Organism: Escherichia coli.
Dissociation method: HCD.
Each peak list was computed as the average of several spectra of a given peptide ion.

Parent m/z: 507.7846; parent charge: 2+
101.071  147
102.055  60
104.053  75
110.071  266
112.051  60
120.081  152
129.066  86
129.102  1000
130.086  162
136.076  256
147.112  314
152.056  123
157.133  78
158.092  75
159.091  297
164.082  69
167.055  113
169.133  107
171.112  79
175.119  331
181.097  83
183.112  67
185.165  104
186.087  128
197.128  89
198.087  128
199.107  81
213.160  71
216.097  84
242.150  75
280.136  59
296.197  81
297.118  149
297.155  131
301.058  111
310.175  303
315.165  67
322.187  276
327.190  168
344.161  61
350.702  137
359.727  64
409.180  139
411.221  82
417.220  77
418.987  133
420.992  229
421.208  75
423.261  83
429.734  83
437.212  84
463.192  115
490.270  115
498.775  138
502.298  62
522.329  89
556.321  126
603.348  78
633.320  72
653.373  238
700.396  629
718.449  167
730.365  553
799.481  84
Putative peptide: E[-18.0106]GQPVVLYK, probability 99%
Modified residues: cyclisation to pyroglutamate on E1; Elemental formula: C48H75N11O13; Calculated mass: 1013.5546 Da; Matched intensity: 29%; Bonds covered: 5 of 8; Order not fixed by the main ion series: E1-Q3, P4-V5
Annotated peaks:
101.071 immonium Q
129.102 y1-H2O
130.086 y1-NH3
136.076 immonium Y
147.112 y1
297.118 b3
310.175 y2
359.727 y6²⁺
423.261 y3
498.775 prec-H2O²⁺
522.329 y4
718.449 y6